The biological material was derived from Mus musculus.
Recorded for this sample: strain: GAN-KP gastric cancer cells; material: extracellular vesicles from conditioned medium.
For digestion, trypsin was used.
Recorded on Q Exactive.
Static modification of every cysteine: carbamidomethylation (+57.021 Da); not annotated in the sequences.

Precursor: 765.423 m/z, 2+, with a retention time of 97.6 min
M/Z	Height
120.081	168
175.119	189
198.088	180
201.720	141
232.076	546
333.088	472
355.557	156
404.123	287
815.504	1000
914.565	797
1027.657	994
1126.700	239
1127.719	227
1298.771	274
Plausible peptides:
#1 ACGDVLVTAELILR (confidence 90%)
Formula: C66H116N18O21S
Calculated mass: 1528.8283 Da
Matched intensity: 85%
Bonds covered: 6 of 13
Measured neutral mass: 1528.831 Da
Labelled peaks: 175.12 is y1, 232.08 is b2, 333.09 is internal-CGD, 404.12 is b4, 815.50 is y7, 914.57 is y8, 1027.66 is y9, 1126.70 is y10, 1298.77 is y12